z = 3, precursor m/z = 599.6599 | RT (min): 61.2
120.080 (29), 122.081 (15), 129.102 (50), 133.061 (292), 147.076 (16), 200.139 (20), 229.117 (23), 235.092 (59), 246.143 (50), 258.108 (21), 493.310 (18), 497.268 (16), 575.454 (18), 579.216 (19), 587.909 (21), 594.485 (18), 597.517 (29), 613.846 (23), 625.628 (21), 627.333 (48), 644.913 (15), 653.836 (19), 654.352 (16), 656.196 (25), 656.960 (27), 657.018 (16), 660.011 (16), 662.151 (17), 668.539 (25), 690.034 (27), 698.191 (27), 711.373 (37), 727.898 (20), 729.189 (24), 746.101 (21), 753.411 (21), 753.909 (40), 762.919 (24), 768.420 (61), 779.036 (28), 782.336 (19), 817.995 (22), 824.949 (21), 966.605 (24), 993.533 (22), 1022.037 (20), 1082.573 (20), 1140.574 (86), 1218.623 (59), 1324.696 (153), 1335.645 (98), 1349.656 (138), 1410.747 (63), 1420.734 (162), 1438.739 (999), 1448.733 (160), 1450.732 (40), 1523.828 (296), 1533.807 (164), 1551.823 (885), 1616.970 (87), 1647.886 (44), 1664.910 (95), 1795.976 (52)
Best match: EQVKNFVASHIANILN
Conf.: 90%
Competing matches: none close
Mods: none
Precursor mass error: -0.1 ppm
Intensity explained: 68%
Bonds covered: 7 of 15
Taxon: Bos taurus
Identified fragments: b13 1438.739, b14 1551.823, a14 1523.828, y1 133.061, b14-H2O 1533.807, b13-H2O 1420.734, b12 1324.696, b15 1664.910, b10 1140.574, a13 1410.747, y2 246.143, b11^2 627.333, b15-NH3 1647.886, imm F 120.080, y2-NH3 229.117, b2 258.108

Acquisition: Organism of origin: Bos taurus. Immunopeptidomics of Theileria parva-infected bovine lymphocyte cell lines with defined BoLA genotypes, to identify parasite peptides presented by BoLA-I and BoLA-DR as candidate T-cell antigens. These runs hold BoLA-DR (ILA-21) eluted peptides from individual cell lines, split into pooled odd and even HPLC fractions. Protease treatment was omitted before the peptides were measured.